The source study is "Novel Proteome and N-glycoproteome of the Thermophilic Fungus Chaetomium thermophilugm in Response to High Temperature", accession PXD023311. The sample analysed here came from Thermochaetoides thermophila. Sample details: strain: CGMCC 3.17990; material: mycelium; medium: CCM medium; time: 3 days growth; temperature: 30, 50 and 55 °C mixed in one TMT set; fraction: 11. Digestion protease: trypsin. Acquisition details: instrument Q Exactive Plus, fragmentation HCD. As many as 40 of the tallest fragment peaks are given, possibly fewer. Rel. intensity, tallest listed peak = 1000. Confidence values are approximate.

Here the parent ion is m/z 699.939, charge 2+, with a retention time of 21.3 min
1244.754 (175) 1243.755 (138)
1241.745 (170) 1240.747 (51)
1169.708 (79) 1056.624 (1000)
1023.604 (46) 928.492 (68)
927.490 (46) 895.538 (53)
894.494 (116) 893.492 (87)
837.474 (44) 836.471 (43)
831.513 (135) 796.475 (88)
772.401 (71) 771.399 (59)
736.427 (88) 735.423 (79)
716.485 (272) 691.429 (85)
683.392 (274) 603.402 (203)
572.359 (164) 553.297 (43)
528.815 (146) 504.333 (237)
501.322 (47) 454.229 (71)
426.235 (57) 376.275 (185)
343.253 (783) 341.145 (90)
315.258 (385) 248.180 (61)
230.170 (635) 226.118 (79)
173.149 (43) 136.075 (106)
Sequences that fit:
#1 (tmt)-LPQDIVQK(tmt): 99%
Mods: a TMT 6/10/11-plex tag on the N-terminus and a TMT 6/10/11-plex tag on K8
Calculated mass: 1397.8648 Da
Cleavages seen: 6 of 7
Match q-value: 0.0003
From protein: Ribonuclease III-like protein (CTHT_0050320, G0SCV2)
Neutral mass: 1397.863 Da
Residues whose order the peaks leave open: P2-Q3
Fragment assignments:
1056.624  y7
343.253  b1
230.170  tag ion
315.258  a1
683.392  b4
716.485  y4
504.333  y2
603.402  y3
376.275  y1
528.815  y7 2+
831.513  y5
341.145  int PQD
796.475  b5
691.429  p-NH3 2+
226.118  int PQ
454.229  int PQDI
895.538  b6
1023.604  b7
553.297  int PQDIV